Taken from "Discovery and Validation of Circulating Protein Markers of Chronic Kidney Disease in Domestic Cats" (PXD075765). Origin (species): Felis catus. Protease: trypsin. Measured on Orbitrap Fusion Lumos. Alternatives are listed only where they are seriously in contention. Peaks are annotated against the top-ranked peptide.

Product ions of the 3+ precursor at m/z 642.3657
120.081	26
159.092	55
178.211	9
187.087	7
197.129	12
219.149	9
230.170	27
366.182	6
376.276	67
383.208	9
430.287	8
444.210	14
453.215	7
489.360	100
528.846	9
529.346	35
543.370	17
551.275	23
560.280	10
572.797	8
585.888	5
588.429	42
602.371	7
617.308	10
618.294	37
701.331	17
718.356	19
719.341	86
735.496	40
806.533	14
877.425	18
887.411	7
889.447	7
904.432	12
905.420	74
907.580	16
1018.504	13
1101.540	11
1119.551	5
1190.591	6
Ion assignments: [(376.276, "y1 +K[+229.1629]"), (489.360, "y2 +L"), (588.429, "y3 +V"), (735.496, "y4 +F"), (806.533, "y5 +A"), (907.580, "y6 +T"), (618.294, "b4"), (719.341, "b5 +T"), (905.420, "b6 +W"), (1018.504, "b7 +L"), (1119.551, "b8 +T"), (1190.591, "b9 +A"), (701.331, "b5-18"), (887.411, "b6-18"), (1101.540, "b8-18"), (877.425, "a6"), (120.081, "imm. F"), (159.092, "imm. W"), (230.170, "cleaved tag")]
Call: [+229.1629]-SEGN[+0.9840]TWLTAFVLK[+229.1629] (0.95)
Modified residues: a TMT 6/10/11-plex tag on the N-terminus, deamidation on N4 and a TMT 6/10/11-plex tag on K13; Formula: C84[13C]8H143N17[15N]2O25; Calculated monoisotopic mass: 1924.0712 Da; Share of listed intensity explained: 73%; Order not shown by the fragments: S1-N4